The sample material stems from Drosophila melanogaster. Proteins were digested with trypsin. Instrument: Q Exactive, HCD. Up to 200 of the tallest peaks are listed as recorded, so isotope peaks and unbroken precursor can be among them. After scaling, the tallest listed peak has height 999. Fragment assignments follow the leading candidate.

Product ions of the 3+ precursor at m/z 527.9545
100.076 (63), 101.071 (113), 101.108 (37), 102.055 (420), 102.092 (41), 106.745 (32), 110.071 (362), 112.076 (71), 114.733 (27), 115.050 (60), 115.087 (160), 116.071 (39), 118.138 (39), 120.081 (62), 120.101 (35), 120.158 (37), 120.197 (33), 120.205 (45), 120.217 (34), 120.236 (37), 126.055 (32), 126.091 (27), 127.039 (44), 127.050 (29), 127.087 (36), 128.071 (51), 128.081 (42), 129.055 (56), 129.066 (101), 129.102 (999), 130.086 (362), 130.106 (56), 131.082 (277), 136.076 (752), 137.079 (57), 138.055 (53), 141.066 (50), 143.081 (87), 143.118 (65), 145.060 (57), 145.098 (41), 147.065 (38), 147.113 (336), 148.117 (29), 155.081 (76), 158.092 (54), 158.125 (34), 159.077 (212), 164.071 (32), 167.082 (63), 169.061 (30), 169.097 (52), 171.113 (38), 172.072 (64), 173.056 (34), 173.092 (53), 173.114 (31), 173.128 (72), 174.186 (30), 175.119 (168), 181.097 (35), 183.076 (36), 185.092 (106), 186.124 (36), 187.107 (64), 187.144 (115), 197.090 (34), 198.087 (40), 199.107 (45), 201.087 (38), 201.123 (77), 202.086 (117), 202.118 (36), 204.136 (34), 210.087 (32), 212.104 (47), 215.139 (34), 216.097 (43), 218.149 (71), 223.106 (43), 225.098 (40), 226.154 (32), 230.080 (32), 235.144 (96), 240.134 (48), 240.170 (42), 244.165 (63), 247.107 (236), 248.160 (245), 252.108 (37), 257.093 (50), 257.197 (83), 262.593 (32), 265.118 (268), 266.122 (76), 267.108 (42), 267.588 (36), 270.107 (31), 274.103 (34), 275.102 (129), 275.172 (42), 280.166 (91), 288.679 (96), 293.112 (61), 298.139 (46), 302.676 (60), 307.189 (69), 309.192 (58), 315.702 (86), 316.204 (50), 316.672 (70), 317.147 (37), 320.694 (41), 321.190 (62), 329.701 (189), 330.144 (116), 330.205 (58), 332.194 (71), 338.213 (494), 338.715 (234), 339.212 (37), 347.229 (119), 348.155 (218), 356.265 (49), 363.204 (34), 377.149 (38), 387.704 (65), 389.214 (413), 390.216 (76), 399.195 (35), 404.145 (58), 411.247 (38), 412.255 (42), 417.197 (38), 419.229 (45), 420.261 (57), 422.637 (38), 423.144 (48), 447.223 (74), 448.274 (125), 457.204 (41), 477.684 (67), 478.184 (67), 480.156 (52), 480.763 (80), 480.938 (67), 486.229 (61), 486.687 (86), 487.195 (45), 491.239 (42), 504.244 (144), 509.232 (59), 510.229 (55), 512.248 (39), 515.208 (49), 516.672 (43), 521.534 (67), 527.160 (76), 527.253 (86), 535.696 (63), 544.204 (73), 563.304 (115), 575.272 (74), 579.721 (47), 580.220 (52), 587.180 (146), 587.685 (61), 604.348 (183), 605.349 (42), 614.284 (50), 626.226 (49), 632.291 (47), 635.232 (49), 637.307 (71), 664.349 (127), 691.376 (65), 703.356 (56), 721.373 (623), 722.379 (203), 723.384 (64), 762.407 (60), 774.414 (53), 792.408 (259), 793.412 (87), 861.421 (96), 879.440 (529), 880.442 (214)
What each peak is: a1+ = 101.108 | y2-NH3++ = 116.071 | b2++ = 129.102 | y1-NH3+ = 130.086 | Y immonium = 136.076 | Y immonium M+1 = 137.079 | y1+ = 147.113 | y1+ M+1 = 148.117 | internal SAG-H2O = 198.087 | internal SAG = 216.097 | b2-NH3+ = 240.170 | y2+ = 248.160 | b2+ = 257.197 | internal GTN[Deamidated] = 274.103 | b5++ = 302.676 | internal SAGT = 317.147 | internal PSY-H2O = 330.144 | y3+ = 347.229 | internal PSY = 348.155 | y8-H2O++ = 387.704 | internal TN[Deamidated]TV = 417.197 | internal PSYV = 447.223 | y4+ = 448.274 | y5+ = 563.304 | b5+ = 604.348 | b5+ M+1 = 605.349 | y6+ = 664.349 | y7-H2O+ = 703.356 | y7+ = 721.373 | y7+ M+1 = 722.379 | y7+ M+2 = 723.384 | y8+ = 792.408 | y8+ M+1 = 793.412 | y9+ = 879.440 | y9+ M+1 = 880.442
Candidate peptides: {"KKPSYVSAGTN[Deamidated]TVTK": 0.99}
Calculated monoisotopic mass: 1580.8410 Da
Explained intensity: 37%
Cleavages seen: 11 of 14
Measured neutral mass: 1580.842 Da
Residues the ladder does not order: P3-Y5